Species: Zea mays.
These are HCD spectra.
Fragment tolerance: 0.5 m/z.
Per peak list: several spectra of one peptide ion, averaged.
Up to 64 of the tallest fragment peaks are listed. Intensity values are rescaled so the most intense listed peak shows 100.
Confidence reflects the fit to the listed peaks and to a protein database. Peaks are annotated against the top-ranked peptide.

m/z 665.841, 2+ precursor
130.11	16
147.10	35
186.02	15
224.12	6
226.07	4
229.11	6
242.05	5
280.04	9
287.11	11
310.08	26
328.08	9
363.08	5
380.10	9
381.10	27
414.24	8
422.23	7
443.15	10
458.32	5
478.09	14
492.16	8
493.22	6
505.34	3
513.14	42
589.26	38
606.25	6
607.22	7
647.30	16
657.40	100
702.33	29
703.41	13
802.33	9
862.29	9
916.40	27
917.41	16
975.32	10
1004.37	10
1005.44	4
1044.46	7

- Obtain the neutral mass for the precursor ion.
  1329.667 Da, which is the difference m/z − 1.00728 multiplied by 2.

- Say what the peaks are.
  y1 +K 147.10 | y2 +Y 310.08 | y3 +A 381.10 | y5 +HA 589.26 | y6 +I 702.33 | y8 +DV 916.40 | y9 +Q 1044.46 | b2 +QG 186.02 | b3 +T 287.11 | y1-NH3 130.11 | y3-H2O 363.08 | b5-NH3 513.14 | b8-NH3 862.29 | b10-NH3 1004.37 | y6 isotope 703.41 | y8 isotope 917.41 | b10-NH3 isotope 1005.44

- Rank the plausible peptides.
  QGTQDVIHAAYK
Confidence: 99%